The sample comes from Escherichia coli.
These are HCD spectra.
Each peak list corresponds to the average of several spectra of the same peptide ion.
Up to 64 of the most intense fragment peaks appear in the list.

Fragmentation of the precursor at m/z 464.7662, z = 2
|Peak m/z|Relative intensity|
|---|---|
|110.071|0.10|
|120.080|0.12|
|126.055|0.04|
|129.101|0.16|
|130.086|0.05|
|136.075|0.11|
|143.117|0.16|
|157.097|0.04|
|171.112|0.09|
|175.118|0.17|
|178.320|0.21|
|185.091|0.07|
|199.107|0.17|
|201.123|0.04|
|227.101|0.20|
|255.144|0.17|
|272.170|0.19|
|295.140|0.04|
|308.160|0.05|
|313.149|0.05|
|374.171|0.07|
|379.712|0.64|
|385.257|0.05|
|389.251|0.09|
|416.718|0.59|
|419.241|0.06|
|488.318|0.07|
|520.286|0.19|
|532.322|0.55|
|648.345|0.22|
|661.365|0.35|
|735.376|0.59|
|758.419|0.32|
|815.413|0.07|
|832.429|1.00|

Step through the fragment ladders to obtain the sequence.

Neutral precursor mass: 927.518 Da, from m/z 464.7662 at charge 2+.

Reading from the C-terminal end, the y series starts at water plus a proton (19.018):
y1 175.118: +156.100 = R
y2 272.170: +97.052 = P
y3 385.257: +113.087 = L/I
y4 532.322: +147.065 = F
y5 661.365: +129.043 = E
y6 758.419: +97.054 = P
MH+ - last y ion: 170.11 = a gap that fits A + V, or G + L/I (order open)

These singly charged ions give only part of the sequence: [170.11 Da]PEFLPR. L is written for L/I.

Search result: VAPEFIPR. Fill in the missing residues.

The gap of 170.11 is VA, calculated 170.106.
Total: 927.518 Da calculated, 927.518 Da from the precursor.

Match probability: 99%
Interpreted peaks: {"120.080": "Imm-F", "143.117": "a2", "171.112": "b2", "175.118": "y1", "255.144": "y2-NH3", "272.170": "y2", "374.171": "internal PEF", "379.712": "y6^2", "385.257": "y3", "532.322": "y4", "661.365": "y5", "758.419": "y6"}